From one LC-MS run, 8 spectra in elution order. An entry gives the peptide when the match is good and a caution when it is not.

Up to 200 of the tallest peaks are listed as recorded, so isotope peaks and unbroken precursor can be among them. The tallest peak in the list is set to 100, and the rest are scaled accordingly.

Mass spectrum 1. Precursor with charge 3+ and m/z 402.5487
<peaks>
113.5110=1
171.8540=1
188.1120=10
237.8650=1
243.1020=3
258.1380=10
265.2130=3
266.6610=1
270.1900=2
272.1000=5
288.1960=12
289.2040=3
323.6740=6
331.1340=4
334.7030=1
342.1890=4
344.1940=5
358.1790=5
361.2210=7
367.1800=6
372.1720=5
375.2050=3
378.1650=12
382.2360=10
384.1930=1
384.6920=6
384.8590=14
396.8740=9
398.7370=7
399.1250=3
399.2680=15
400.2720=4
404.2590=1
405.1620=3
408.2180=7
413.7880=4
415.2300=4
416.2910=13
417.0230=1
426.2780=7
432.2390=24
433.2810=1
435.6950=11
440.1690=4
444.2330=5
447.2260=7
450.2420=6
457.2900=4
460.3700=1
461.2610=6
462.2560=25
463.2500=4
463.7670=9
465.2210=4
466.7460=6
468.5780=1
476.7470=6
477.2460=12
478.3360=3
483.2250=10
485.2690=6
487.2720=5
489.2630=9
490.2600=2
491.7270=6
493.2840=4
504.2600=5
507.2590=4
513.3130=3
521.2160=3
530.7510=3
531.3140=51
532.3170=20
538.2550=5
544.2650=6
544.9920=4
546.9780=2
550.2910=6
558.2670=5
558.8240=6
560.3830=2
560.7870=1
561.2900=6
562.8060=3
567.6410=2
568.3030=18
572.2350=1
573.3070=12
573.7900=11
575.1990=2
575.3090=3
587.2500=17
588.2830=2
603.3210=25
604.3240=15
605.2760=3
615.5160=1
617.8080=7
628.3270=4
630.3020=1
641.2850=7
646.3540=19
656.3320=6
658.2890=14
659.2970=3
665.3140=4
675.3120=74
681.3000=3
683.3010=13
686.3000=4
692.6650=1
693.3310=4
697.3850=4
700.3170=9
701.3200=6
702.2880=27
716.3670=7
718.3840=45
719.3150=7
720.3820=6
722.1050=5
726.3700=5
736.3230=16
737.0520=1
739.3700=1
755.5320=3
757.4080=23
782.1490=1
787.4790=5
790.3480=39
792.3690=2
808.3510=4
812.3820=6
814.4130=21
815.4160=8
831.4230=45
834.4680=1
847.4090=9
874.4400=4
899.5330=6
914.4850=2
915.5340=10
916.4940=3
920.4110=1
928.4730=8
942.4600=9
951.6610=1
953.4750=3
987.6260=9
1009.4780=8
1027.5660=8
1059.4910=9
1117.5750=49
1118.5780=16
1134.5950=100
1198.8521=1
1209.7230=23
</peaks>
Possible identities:
1. AFRGQDDKIR [99%]
Modified residues: none
Theoretical neutral mass: 1204.6313 Da
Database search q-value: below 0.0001
Ions assigned: y9 = 1134.5950, b6 = 675.3120, y4 = 531.3140, y9-NH3 = 1117.5750, y7 = 831.4230, b7 = 790.3480, p^2+ = 603.3210, b4 = 432.2390, y7-NH3 = 814.4130, y4 isotope = 532.3170, y5 = 646.3540, y9-NH3 isotope = 1118.5780, y3-NH3 = 399.2680, b6-NH3 = 658.2890, y3 = 416.2910, y2 = 288.1960, b3^2+ = 188.1120, p-NH3^3+ = 396.8740, y7-NH3 isotope = 815.4160, y8-H2O^2+ = 485.2690, y5^2+ = 323.6740, b3-NH3 = 358.1790, y3-NH3 isotope = 400.2720, y5-H2O = 628.3270, b9-H2O^2+ = 507.2590, int. RGQ = 342.1890, b3 = 375.2050, y4-H2O = 513.3130, b6-NH3 isotope = 659.2970, y2-H2O = 270.1900

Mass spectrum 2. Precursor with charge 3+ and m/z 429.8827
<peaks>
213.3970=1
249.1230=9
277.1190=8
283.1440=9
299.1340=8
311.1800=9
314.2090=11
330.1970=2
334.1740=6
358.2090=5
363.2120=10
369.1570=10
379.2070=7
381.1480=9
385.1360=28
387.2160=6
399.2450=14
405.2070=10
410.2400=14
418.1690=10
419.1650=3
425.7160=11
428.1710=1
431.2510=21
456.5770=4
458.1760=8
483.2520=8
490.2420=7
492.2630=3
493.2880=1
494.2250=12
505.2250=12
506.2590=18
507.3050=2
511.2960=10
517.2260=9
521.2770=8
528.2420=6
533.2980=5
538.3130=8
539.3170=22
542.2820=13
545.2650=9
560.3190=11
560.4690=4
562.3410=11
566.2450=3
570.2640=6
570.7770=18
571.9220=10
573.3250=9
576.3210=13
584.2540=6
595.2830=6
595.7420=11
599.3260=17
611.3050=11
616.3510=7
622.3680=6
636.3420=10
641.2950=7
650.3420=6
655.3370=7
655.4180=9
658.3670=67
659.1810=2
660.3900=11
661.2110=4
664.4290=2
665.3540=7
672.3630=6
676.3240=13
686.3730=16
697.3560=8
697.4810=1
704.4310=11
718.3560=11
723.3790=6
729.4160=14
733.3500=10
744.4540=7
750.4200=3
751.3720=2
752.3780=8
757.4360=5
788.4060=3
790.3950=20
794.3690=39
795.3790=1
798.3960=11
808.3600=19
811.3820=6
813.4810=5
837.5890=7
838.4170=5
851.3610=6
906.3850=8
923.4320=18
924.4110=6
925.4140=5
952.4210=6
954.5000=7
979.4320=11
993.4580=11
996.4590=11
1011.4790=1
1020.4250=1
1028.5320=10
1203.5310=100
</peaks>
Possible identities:
1. FEGRPVPDGDAK [90%]
Modified residues: none
Theoretical neutral mass: 1286.6255 Da
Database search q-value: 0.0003
Ions assigned: a6 = 658.3670, y11^2+ = 570.7770, y10^2+ = 506.2590, b6 = 686.3730, y5 = 505.2250, y8 = 798.3960, a2 = 249.1230, b2 = 277.1190, y9 = 954.5000, b4 = 490.2420, b5-NH3 = 570.2640

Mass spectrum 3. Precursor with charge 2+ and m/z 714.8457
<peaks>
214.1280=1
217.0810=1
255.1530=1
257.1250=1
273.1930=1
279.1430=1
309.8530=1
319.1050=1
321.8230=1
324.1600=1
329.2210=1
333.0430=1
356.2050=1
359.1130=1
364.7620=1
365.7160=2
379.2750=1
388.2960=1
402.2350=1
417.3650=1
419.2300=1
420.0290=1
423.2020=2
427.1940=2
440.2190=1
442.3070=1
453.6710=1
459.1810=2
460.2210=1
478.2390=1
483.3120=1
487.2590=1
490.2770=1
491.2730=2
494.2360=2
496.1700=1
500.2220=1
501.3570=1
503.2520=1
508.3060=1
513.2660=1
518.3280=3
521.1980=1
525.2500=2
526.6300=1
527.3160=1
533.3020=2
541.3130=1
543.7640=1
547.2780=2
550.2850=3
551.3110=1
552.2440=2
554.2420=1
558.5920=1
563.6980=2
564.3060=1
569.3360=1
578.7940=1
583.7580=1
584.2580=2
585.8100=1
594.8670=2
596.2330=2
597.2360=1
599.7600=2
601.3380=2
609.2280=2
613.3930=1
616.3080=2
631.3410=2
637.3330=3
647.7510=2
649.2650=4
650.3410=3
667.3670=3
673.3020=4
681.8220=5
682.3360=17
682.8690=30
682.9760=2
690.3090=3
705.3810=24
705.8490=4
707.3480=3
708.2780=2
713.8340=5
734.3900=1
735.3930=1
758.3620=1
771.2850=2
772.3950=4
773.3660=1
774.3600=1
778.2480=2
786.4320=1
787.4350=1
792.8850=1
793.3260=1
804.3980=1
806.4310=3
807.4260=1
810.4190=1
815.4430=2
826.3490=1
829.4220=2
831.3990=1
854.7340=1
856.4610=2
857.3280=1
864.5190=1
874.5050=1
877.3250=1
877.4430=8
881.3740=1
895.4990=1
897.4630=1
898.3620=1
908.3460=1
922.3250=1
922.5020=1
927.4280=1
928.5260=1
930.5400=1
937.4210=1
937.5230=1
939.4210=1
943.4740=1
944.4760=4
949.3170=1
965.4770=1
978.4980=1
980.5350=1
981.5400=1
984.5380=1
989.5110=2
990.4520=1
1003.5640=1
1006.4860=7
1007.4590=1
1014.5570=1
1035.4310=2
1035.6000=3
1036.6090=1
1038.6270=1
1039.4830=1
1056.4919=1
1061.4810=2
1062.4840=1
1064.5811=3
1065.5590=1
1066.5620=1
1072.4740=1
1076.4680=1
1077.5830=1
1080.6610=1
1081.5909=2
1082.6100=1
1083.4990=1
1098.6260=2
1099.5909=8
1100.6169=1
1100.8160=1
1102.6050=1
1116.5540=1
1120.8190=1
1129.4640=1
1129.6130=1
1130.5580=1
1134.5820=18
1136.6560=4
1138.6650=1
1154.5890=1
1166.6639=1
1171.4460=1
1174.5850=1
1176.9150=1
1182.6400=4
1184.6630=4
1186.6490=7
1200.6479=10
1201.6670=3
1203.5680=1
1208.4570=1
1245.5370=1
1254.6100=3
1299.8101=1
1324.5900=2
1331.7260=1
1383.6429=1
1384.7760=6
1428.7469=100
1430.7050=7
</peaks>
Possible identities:
1. FM[+15.9949]KEATTNAPFR [90%]
Modified residues: oxidation on M2
Theoretical neutral mass: 1427.6867 Da
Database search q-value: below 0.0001
Ions assigned: y10 = 1134.5820, y8 = 877.4430, y9 = 1006.4860, b3 = 423.2020, b4 = 552.2440, y4 = 490.2770, b8 = 939.4210

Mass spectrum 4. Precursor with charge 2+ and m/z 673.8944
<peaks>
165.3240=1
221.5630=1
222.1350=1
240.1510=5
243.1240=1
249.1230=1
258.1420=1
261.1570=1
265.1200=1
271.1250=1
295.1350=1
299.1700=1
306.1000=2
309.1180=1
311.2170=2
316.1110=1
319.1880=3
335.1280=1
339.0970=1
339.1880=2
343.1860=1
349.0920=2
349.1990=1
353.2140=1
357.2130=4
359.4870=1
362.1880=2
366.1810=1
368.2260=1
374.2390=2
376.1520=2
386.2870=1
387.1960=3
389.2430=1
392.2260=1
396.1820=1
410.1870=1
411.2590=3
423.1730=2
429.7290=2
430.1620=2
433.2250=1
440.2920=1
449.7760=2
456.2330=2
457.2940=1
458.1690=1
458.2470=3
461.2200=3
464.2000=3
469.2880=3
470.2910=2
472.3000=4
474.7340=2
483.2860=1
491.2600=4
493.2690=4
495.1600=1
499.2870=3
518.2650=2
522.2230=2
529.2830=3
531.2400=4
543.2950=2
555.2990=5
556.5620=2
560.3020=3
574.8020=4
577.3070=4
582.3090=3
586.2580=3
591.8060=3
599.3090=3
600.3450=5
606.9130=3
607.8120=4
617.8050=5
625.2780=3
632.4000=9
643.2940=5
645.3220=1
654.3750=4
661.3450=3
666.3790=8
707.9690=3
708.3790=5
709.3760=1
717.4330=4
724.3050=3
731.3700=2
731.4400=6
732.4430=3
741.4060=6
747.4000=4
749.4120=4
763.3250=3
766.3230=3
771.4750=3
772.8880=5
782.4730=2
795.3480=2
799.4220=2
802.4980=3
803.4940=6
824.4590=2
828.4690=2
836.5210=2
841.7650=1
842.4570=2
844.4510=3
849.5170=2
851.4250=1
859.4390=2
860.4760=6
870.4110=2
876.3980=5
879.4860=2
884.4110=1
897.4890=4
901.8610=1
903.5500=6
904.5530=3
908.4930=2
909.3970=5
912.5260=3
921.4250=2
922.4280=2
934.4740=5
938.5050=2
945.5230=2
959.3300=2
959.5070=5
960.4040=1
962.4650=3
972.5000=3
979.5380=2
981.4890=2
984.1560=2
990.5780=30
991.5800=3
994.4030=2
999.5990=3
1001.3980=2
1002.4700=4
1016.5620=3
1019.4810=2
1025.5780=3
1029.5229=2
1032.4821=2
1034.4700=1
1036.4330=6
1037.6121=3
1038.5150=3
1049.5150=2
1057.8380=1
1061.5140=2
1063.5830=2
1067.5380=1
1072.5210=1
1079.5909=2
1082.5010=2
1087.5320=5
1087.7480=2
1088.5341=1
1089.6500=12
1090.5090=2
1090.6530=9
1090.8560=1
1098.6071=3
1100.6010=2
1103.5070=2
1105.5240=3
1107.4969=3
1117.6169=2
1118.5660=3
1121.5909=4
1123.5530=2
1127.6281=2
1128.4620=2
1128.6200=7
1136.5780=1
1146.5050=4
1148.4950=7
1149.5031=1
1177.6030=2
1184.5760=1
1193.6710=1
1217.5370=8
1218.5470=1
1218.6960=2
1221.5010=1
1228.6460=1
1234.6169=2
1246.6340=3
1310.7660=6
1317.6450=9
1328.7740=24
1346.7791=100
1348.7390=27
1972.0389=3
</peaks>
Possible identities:
1. EKVSTAVLSITAK [90%]
Modified residues: none
Theoretical neutral mass: 1345.7817 Da
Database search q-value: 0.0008
Ions assigned: p = 1346.7791, y10 = 990.5780, y11 = 1089.6500, y6 = 632.4000, y11 isotope = 1090.6530, y9 = 903.5500, b9-H2O = 897.4890, b3 = 357.2130, b6-NH3 = 599.3090, y8 = 802.4980, y9 isotope = 904.5530, y10 isotope = 991.5800, b8 = 828.4690, b2 = 258.1420, b7-H2O^2+ = 349.1990

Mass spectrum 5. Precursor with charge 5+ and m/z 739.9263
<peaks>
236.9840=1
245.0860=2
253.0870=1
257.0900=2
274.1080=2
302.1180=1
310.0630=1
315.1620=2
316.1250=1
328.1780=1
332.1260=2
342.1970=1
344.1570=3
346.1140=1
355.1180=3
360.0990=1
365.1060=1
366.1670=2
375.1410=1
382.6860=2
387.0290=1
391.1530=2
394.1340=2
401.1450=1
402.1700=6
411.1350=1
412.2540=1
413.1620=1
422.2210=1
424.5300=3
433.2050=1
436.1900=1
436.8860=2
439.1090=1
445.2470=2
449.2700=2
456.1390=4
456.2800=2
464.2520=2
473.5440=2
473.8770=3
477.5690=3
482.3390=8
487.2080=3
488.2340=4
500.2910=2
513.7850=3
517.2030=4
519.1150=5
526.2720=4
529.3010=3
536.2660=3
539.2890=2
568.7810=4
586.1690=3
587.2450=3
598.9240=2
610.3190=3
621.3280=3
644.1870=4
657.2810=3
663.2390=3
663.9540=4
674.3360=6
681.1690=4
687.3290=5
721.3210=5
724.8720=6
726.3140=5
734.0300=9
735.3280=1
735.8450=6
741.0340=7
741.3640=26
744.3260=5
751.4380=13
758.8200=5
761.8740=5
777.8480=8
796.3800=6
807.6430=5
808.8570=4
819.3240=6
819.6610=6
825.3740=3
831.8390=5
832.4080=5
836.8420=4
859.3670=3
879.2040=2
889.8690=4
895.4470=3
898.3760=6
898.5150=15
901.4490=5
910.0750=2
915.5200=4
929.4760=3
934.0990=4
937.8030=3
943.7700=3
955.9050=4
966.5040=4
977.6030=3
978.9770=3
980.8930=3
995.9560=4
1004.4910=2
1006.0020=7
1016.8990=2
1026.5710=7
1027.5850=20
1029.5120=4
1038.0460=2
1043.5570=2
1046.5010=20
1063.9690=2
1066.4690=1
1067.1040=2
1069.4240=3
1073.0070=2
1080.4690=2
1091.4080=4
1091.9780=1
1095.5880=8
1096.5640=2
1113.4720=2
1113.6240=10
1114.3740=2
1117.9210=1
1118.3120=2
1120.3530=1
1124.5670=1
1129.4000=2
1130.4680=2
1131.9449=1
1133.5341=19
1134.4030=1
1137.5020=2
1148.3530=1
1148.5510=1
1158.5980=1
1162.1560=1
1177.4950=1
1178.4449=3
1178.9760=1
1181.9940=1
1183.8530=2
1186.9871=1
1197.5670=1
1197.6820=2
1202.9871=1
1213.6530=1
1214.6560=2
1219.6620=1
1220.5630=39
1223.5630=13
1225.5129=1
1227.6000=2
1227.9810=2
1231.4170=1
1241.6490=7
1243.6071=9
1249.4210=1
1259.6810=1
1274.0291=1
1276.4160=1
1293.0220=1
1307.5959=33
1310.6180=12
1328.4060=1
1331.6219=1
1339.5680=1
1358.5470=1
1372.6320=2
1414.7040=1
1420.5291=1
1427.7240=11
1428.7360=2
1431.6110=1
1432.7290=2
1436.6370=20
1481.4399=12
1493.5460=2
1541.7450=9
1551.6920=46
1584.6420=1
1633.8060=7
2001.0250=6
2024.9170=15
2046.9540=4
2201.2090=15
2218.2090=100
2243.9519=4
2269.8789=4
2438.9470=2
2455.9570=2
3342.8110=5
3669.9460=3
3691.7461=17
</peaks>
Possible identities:
1. VLLRPGDFQSQWDEDDNEDESSSASDVM[+15.9949]SHKR [90%]
Modified residues: oxidation on M28
Theoretical neutral mass: 3694.6078 Da
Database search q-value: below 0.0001
Ions assigned: y14 = 1551.6920, y11 = 1220.5630, y12 = 1307.5959, y13 = 1436.6370, y9 = 1046.5010, y10 = 1133.5341, b8 = 898.5150, b7 = 751.4380, b12 = 1427.7240, b10 = 1113.6240, b10-H2O = 1095.5880, b4 = 482.3390, b11 = 1241.6490, b9 = 1026.5710, y5 = 674.3360, y15-H2O^2+ = 831.8390, y8^2+ = 488.2340, int. SQWD = 517.2030, int. QSQ = 344.1570, b11^2+ = 621.3280, b9^2+ = 513.7850, y21^2+ = 1227.9810, y16^3+ = 598.9240, y13-CH4SO = 1372.6320, b19^2+ = 1130.4680, b18-H2O^2+ = 1063.9690, b10-NH3 = 1096.5640, b12 isotope = 1428.7360, int. DED = 360.0990

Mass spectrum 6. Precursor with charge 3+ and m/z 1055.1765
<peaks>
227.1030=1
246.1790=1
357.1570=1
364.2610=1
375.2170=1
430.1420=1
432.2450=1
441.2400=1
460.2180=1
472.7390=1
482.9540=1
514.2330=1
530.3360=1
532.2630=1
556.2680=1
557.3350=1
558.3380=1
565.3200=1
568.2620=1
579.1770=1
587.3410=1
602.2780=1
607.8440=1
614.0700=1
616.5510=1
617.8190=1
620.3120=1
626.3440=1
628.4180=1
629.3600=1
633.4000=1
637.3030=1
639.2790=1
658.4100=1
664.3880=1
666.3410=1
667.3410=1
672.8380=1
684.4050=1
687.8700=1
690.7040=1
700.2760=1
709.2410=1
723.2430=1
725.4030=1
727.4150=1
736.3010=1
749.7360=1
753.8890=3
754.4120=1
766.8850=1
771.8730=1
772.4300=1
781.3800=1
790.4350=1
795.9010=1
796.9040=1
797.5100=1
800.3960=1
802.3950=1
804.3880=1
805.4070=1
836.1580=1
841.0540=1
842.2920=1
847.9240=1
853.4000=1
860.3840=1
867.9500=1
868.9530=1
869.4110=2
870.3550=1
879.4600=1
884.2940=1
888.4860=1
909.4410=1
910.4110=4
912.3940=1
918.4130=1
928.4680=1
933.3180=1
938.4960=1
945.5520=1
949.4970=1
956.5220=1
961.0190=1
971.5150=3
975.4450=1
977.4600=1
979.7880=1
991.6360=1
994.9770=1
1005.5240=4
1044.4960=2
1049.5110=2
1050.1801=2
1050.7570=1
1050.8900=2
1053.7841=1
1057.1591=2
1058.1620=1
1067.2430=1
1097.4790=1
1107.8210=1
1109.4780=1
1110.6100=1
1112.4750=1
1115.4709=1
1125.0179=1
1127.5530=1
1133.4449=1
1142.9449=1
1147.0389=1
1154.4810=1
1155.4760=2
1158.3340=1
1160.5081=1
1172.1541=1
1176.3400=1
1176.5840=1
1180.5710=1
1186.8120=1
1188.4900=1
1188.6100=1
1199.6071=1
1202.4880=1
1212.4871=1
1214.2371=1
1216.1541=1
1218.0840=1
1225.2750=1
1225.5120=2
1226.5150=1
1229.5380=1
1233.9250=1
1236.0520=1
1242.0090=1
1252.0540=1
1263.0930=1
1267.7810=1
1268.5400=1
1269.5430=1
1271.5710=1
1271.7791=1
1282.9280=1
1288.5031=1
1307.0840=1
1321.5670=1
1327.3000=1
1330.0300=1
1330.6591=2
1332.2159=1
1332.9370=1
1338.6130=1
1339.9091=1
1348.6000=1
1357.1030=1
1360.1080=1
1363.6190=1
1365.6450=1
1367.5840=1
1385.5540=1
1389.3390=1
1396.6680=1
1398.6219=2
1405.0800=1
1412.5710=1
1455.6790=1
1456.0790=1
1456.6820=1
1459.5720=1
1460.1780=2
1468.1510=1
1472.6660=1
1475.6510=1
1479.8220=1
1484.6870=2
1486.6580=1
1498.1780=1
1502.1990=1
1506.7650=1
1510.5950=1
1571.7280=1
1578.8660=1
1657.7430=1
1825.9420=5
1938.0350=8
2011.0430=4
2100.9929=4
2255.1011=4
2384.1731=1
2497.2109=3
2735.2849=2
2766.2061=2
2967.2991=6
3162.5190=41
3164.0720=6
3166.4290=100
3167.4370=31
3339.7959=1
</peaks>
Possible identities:
1. SKVLEVAKDFPEYTFAIADEEDYAGEVK [90%]
Modified residues: none
Theoretical neutral mass: 3162.5285 Da
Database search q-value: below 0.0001
Ions assigned: b16 = 1825.9420, b18^2+ = 1005.5240, y8 = 910.4110, b13^2+ = 753.8890, p-NH3^3+ = 1049.5110, y11 = 1225.5120, b11^2+ = 607.8440, y12 = 1338.6130, y6 = 666.3410, y12-NH3 = 1321.5670, y19^2+ = 1097.4790, b14-NH3^2+ = 795.9010, y11 isotope = 1226.5150, y10 = 1154.4810, b13 = 1506.7650, y24-NH3^2+ = 1360.1080, y6 isotope = 667.3410, y2 = 246.1790, y4 = 432.2450, y3 = 375.2170, y15 = 1657.7430, b20^2+ = 1127.5530

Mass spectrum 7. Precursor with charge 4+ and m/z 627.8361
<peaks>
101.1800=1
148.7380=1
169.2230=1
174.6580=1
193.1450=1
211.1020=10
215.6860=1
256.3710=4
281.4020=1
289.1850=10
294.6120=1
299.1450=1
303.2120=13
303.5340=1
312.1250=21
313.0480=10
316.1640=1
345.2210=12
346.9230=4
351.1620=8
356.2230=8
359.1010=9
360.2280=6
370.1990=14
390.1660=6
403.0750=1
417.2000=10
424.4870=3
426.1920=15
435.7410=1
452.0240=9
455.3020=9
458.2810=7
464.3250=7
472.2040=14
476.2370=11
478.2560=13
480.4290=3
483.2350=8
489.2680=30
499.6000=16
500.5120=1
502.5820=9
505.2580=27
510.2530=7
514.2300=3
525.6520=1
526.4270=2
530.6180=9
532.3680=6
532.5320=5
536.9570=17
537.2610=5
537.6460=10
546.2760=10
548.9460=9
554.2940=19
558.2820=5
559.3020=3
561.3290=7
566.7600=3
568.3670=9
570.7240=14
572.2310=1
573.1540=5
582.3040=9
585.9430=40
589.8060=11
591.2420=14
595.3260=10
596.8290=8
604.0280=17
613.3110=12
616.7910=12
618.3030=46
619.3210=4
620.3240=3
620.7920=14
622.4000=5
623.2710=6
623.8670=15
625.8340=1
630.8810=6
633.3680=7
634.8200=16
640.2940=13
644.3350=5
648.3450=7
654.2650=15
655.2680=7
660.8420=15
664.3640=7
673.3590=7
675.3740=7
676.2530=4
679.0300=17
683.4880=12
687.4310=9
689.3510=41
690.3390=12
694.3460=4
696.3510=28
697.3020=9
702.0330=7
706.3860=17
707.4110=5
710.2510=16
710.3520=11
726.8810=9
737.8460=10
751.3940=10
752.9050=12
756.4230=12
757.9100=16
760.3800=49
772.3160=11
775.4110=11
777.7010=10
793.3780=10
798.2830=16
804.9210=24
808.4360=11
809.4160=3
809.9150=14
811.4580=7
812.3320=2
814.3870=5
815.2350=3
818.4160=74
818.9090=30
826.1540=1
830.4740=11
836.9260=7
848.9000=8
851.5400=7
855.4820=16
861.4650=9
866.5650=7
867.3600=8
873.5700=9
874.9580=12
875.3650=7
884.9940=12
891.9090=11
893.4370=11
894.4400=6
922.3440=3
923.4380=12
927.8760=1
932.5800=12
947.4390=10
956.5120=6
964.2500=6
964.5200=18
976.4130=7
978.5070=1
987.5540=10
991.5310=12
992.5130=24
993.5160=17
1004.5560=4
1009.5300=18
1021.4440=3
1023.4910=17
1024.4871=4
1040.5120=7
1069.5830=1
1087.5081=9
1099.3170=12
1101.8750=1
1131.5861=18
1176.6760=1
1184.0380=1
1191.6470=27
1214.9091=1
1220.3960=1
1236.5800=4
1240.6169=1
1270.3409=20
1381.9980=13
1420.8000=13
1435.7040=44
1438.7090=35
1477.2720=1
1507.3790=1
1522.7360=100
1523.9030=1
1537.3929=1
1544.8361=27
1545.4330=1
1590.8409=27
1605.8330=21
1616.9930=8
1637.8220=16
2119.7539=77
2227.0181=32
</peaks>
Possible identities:
1. DRVLEELHKAEDSLLAAEEAAAK [90%]
Modified residues: none
Theoretical neutral mass: 2507.2867 Da
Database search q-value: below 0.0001
Ions assigned: b13 = 1522.7360, b14^2+ = 818.4160, y8 = 760.3800, y6 = 618.3030, b12 = 1435.7040, y7 = 689.3510, y5 = 489.2680, b10 = 1191.6470, b8 = 992.5130, a8 = 964.5200, b8 isotope = 993.5160, b11^2+ = 660.8420, b14-NH3^2+ = 809.9150, b15^2+ = 874.9580, b5-H2O = 595.3260, y3 = 289.1850, y4 = 360.2280, b14-H2O^2+ = 809.4160

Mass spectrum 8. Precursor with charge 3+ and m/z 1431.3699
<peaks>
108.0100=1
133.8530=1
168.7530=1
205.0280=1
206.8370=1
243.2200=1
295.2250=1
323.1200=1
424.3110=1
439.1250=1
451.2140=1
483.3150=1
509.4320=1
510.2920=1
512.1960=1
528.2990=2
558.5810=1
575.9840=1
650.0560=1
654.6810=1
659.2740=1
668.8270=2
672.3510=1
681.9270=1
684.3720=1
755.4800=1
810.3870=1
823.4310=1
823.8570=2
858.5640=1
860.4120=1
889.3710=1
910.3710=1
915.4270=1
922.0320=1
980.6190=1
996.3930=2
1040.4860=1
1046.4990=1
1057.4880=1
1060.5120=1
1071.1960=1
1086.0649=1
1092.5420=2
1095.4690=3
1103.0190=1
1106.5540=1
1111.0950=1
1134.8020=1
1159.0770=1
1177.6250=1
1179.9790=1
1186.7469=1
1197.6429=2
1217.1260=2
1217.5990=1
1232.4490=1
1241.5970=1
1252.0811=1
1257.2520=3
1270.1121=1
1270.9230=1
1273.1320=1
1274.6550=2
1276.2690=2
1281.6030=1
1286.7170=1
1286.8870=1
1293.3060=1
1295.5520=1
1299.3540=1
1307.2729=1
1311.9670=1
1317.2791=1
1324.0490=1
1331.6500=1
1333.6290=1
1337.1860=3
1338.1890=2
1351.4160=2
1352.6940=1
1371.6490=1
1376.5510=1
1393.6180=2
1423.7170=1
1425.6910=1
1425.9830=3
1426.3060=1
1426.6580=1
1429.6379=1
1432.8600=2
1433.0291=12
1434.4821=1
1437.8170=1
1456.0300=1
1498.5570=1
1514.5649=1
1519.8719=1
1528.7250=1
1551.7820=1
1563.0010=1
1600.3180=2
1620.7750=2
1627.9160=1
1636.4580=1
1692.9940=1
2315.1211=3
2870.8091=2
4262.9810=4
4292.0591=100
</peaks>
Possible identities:
1. EATLIPSSRPPASDFM[+15.9949]SSSLLIDIQPNTLVVSADQEM[+15.9949]SGR [60%]
Ions assigned: y10 = 1095.4690, b25^2+ = 1337.1860, y20-H2O^2+ = 1092.5420, y30^2+ = 1620.7750, y9 = 996.3930, b5 = 528.2990, y15^2+ = 810.3870, b24^2+ = 1273.1320, b5-H2O = 510.2920, b15-H2O = 1551.7820, p-NH3^3+ = 1425.6910, b22^2+ = 1159.0770

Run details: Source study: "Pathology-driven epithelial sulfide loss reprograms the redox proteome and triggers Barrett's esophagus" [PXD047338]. The sample under study is from Homo sapiens. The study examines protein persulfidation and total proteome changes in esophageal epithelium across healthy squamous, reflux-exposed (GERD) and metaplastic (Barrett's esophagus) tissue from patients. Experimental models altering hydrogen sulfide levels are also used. Recorded for this sample: material: esophageal biopsy. The digest was prepared with trypsin. The instrument used was timsTOF Pro 2.